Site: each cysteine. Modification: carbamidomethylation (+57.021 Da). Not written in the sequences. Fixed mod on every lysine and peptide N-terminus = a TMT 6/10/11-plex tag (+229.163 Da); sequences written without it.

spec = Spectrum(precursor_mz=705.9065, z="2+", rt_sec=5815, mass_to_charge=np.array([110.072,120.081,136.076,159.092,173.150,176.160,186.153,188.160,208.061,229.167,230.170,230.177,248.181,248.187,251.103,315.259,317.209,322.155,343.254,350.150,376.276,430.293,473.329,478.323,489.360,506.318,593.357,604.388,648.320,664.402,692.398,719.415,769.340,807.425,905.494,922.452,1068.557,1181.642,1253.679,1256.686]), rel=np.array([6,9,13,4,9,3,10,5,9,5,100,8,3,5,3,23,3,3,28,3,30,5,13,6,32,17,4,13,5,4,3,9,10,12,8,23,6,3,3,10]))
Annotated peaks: Y immonium 136.076, W immonium 159.092, tag ion 230.170, a1 315.259, internal-YW-28 322.155, b1 343.254, internal-YW 350.150, y1 376.276, a2 478.323, y2 489.360, b2 506.318, y3 604.388, a3 664.402, b3 692.398, y4 719.415, b4 807.425, y5 905.494, b5 922.452, y6 1068.557
Candidate: LYWDDLK
Conf.: 0.99
Monoisotopic mass: 1409.7960 Da
Backbone bonds with an ion: 6 of 6
Protein match: Transferrin receptor protein 1 (TFRC, P02786)
Taxon: Homo sapiens
Precursor neutral mass: 1409.798 Da
Stretches of unproven order: none

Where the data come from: The origin of the sample is Homo sapiens. Recorded for this sample: run type: fraction series; material: cells; fraction: 5. For digestion, trypsin was used. The mass spectrometer used was Q Exactive HF, with HCD as the fragmentation method.